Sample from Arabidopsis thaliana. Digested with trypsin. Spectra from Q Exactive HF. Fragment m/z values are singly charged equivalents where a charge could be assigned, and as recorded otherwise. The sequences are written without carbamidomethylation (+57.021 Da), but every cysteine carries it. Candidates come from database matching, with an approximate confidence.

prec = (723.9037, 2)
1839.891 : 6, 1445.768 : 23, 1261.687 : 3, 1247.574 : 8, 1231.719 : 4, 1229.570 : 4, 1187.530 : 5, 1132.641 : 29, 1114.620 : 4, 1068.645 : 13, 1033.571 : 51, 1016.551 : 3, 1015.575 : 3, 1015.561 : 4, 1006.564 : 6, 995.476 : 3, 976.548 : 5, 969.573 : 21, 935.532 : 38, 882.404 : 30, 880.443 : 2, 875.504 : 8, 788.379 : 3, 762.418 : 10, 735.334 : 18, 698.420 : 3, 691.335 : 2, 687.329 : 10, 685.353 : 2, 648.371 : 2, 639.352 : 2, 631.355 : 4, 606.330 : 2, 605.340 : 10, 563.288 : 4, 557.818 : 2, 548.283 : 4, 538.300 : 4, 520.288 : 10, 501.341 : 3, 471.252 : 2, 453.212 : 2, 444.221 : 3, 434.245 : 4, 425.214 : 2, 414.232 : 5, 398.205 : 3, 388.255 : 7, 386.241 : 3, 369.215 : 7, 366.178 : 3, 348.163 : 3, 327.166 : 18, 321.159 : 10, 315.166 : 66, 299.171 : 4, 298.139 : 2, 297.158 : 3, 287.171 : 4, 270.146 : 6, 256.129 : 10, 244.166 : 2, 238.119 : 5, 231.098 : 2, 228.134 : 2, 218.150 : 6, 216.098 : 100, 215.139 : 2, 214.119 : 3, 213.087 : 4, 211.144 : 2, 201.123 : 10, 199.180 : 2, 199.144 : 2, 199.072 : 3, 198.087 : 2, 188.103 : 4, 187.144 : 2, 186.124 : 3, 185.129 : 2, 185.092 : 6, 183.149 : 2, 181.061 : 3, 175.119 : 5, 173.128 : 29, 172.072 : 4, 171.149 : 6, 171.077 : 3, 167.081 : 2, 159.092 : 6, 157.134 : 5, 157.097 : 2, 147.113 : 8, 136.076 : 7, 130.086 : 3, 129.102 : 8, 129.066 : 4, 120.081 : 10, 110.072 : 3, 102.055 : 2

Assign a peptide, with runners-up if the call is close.
TNVVGTLNM[Oxidation]LGLAK
Probability correct: 0.99

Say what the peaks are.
[(129.102, "y1-H2O"), (130.086, "y1-NH3"), (147.113, "y1"), (157.097, "int(VG)"), (157.134, "int(LA-CO)"), (171.149, "int(VV-CO)"), (185.129, "int(LA)"), (186.124, "int(NV-CO)"), (187.144, "int(TL-CO)"), (188.103, "a2"), (198.087, "b2-H2O"), (199.072, "b2-NH3"), (199.144, "int(VV)"), (201.123, "y2-NH3"), (214.119, "int(NV)"), (215.139, "int(TL)"), (216.098, "b2"), (218.150, "y2"), (228.134, "int(LN)"), (287.171, "a3"), (297.158, "b3-H2O"), (298.139, "b3-NH3"), (315.166, "b3"), (386.241, "a4"), (388.255, "y4"), (414.232, "b4"), (471.252, "b5"), (501.341, "y5"), (557.818, "y11-H2O++"), (631.355, "y6-NH3"), (648.371, "y6"), (698.420, "y7-CH4SO"), (762.418, "y7"), (875.504, "y8"), (969.573, "y10-CH4SO"), (976.548, "y9"), (1015.561, "y10-H2O"), (1016.551, "y10-NH3"), (1033.571, "y10"), (1068.645, "y11-CH4SO"), (1114.620, "y11-H2O"), (1132.641, "y11"), (1231.719, "y12")]

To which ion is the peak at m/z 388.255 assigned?
Assignment for m/z 388.255: y4, i.e. the last 4 residues (GLAK), charge 1+.

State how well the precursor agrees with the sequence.
From the calculated m/z, 723.9029, an error of +1.1 ppm follows.

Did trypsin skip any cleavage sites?
It has none.